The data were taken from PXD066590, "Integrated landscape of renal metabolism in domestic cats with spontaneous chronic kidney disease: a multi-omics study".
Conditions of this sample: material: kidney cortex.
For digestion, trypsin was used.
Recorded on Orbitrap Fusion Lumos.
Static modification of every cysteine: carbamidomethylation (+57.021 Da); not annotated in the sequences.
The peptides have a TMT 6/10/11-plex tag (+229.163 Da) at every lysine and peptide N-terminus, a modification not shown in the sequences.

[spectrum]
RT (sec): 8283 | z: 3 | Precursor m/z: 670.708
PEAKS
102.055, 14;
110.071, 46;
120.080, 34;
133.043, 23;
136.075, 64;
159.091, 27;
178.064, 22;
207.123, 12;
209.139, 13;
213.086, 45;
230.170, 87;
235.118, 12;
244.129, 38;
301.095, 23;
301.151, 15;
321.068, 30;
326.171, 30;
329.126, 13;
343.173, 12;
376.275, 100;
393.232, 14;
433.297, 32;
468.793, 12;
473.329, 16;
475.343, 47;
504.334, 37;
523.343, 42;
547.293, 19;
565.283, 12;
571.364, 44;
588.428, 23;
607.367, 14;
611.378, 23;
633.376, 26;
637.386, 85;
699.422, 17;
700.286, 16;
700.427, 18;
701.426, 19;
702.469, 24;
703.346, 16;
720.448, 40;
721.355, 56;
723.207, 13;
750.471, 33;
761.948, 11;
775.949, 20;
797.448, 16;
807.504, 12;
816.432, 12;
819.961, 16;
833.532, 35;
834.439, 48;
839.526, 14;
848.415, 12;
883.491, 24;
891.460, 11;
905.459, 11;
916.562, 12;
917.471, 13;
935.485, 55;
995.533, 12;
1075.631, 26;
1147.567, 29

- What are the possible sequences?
  STESSLTPDLLNFK
Conf.: secure, 99%
Alternative assignments: -

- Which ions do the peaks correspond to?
  376.275 → y1
230.170 → cleaved tag
637.386 → y3
721.355 → b5
935.485 → b7
834.439 → b6
523.343 → y2
120.080 → imm(F)
750.471 → y4
326.171 → int. PDL
1147.567 → b9
1075.631 → y7
547.293 → b3
703.346 → b5-H2O
102.055 → imm(E)
917.471 → b7-H2O
816.432 → b6-H2O

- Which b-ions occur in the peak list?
  b3, b5, b6, b7 and b9.

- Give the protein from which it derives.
  PH domain-containing protein (MPRIP, A0ABI7YER9), residues 425 to 438.

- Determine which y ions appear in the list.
  y1, y2, y3, y4 and y7.

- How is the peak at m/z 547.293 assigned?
  m/z 547.293 = b3; the first 3 residues (STE), charge 1+.